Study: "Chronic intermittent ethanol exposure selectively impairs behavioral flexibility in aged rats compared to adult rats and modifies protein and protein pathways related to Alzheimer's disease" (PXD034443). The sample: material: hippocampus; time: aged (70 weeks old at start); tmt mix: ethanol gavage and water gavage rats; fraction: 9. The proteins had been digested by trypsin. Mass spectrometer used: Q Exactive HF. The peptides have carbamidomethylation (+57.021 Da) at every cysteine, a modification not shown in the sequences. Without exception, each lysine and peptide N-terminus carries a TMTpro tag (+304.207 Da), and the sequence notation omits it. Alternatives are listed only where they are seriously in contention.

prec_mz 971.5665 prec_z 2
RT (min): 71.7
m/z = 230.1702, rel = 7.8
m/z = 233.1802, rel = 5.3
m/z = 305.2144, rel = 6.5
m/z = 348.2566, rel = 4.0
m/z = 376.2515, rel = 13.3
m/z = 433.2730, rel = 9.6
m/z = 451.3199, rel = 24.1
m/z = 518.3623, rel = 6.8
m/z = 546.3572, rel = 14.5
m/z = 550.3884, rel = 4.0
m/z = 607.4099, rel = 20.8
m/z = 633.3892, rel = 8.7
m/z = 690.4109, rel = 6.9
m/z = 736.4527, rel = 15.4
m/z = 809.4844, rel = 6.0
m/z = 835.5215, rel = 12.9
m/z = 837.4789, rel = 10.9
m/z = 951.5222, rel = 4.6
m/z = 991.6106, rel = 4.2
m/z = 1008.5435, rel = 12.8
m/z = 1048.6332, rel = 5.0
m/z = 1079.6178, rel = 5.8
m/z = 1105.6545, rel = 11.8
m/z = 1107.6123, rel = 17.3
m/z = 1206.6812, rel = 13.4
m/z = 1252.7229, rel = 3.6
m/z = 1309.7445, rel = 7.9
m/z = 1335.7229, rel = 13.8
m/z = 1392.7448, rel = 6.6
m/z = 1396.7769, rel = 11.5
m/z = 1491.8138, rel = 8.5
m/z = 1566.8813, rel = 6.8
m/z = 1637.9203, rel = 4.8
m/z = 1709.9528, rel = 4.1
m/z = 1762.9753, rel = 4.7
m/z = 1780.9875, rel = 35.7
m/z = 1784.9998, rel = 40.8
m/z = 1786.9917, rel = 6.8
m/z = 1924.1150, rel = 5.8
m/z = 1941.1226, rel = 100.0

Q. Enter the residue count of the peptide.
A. Residue count: 15.

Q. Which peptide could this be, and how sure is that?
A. AGISGFGGGVVEGVK
Reliability: confident

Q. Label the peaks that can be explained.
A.
m/z 451.3199: y1
m/z 607.4099: y3
m/z 1107.6123: b10
m/z 736.4527: y4
m/z 546.3572: b3
m/z 1335.7229: b12
m/z 1206.6812: b11
m/z 376.2515: b1
m/z 835.5215: y5
m/z 1008.5435: b9
m/z 1105.6545: y9
m/z 1396.7769: y12
m/z 837.4789: b6
m/z 433.2730: b2
m/z 633.3892: b4
m/z 1491.8138: b14
m/z 1309.7445: y11
m/z 690.4109: b5
m/z 1566.8813: y14
m/z 518.3623: a3
m/z 1392.7448: b13
m/z 305.2144: tag ion
m/z 809.4844: a6
m/z 1079.6178: a10
m/z 1048.6332: y8
m/z 951.5222: b8
m/z 991.6106: y7
m/z 348.2566: a1
m/z 550.3884: y2
m/z 1252.7229: y10